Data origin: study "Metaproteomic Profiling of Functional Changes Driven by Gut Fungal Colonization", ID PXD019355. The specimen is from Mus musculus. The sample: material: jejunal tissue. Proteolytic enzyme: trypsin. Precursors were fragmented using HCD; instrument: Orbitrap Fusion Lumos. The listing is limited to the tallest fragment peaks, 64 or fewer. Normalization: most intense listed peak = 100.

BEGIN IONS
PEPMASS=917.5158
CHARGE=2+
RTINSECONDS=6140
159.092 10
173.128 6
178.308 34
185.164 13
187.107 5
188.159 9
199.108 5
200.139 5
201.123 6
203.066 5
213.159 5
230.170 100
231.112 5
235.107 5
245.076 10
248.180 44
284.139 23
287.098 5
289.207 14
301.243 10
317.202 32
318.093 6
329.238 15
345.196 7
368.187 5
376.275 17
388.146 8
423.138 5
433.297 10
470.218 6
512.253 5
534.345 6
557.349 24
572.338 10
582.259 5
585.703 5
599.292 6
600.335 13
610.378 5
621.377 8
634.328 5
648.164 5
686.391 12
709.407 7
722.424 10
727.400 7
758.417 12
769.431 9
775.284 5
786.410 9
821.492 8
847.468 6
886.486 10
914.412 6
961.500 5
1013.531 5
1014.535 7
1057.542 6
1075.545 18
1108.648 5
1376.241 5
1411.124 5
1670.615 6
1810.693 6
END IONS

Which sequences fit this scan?
  [+229.1629]-SPWWVQVTSTGK[+229.1629]	99%

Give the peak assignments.
376.275 y1, 433.297 y2, 534.345 y3, 621.377 y4, 722.424 y5, 821.492 y6, 317.202 b1, 600.335 b3, 786.410 b4, 1013.531 b6, 289.207 a1, 572.338 a3, 758.417 a4, 470.218 internal PWW, 159.092 immonium W, 230.170 cleaved tag

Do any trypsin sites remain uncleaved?
None.

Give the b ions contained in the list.
b1, b3, b4 and b6.

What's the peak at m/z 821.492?
m/z: 821.492 | Ion: y6 | Description: the last 6 residues (VTSTGK), charge 1+

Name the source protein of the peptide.
N-acyl-aliphatic-L-amino acid amidohydrolase (Acy1, A0A0R4J050), residues 192 to 203.